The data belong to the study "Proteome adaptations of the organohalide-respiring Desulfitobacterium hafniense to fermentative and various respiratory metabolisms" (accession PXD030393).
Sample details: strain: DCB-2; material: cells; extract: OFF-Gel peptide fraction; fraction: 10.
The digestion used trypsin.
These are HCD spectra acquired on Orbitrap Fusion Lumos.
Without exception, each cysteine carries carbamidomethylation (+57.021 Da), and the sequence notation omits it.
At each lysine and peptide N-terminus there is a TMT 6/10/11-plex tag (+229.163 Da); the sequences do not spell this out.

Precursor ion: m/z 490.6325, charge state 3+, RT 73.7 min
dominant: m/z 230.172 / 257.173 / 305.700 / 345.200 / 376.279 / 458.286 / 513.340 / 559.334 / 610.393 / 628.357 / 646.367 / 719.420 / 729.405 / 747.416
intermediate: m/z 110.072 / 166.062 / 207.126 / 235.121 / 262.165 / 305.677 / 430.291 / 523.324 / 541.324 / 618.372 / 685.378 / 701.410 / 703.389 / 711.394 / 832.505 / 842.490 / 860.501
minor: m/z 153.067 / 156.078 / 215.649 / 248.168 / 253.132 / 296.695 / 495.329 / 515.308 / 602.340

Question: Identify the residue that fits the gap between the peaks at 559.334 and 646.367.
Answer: The gap comes to 87.033. The residue that fits is serine (S), residue mass 87.032.

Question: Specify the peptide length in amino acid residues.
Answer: Residue count: 9.

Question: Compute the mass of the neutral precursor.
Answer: 1468.876 Da = 3 × (m/z − 1.00728).

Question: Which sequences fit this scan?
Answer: {"DITSTLPHK": "confident, 99%"}

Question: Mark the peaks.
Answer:
| m/z | ion |
|---|---|
| 110.072 | Imm-H |
| 207.126 | PH-CO internal |
| 230.172 | intact tag |
| 235.121 | PH internal |
| 257.173 | y2^2 |
| 305.700 | y3^2 |
| 345.200 | b1 |
| 376.279 | y1 |
| 430.291 | a2 |
| 458.286 | b2 |
| 495.329 | y2-H2O |
| 513.340 | y2 |
| 541.324 | b3-H2O |
| 559.334 | b3 |
| 610.393 | y3 |
| 618.372 | a4 |
| 628.357 | b4-H2O |
| 646.367 | b4 |
| 719.420 | a5 |
| 729.405 | b5-H2O |
| 747.416 | b5 |
| 832.505 | a6 |
| 842.490 | b6-H2O |
| 860.501 | b6 |

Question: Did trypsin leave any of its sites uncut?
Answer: No, none.

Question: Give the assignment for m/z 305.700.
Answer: Ion y3^2 is the peak at m/z 305.700: the last 3 residues (PHK), charge 2+.

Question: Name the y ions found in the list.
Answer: y1, y2 and y3.

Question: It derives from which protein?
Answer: ABC transporter related (Dhaf_4922, B8G0I0), residues 64 to 72.